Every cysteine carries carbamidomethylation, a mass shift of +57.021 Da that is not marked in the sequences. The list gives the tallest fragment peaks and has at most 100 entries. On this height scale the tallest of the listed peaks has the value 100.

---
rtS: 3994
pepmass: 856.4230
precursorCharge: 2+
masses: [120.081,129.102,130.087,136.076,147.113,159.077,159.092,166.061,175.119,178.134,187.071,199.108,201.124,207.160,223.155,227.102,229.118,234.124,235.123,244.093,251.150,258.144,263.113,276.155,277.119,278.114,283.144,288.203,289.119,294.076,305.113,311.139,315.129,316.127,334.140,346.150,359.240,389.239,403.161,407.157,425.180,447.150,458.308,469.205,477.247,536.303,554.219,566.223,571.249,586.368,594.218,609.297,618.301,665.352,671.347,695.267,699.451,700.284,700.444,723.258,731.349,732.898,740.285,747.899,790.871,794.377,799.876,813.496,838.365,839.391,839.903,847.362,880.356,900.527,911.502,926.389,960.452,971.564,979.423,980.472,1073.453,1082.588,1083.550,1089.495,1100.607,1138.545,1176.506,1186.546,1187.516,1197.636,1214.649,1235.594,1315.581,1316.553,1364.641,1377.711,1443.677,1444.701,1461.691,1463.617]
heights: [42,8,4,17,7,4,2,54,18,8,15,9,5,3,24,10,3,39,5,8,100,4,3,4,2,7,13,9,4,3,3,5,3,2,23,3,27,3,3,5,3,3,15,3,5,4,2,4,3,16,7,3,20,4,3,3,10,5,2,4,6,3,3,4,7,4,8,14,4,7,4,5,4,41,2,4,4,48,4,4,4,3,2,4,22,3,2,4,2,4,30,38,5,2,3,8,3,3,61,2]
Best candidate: IHPEPGTWEEFLEK
Conf.: 0.99
Runners-up: none
Chemical formula: C80H114N18O24
Mass error: +3.6 ppm
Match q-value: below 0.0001
Protein: Sulfotransferase 1 family member D1 (Sult1d1, Q3UZZ6)
Taxon: Mus musculus
Order not shown by the fragments: G6-T7, W8-E9
Peak identities:
147.113  y1
276.155  y2
389.239  y3
536.303  y4
665.352  y5
980.472  y7
1138.545  y9
1235.594  y10
618.301  y10 2+
1364.641  y11
1461.691  y12
731.349  y12 2+
799.876  y13 2+
251.150  b2
477.247  b4
129.102  y1-H2O
130.087  y1-NH3
258.144  y2-H2O
609.297  y10-H2O 2+
1443.677  y12-H2O
790.871  y13-H2O 2+
223.155  a2
571.249  int PGTWE
120.081  immonium F
159.092  immonium W
Apparently also in the isolation window: GEFYNEASNLQVAIR/2 at m/z 855.93, with y1 175.119, b2 187.071, y2 288.203, b3 334.140, y3 359.240, y4 458.308, y5 586.368, y6 699.451, b6 740.285, y7 813.496, y8 900.527, y9 971.564, y10 1100.607, y11 1214.649, y12 1377.711

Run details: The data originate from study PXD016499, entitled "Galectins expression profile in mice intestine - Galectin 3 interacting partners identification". In terms of species, the sample is from Mus musculus. Conditions of this sample: strain: C57BL/6; material: jejunum enterocytes. The peptides result from digestion with trypsin. Fragmentation used: HCD.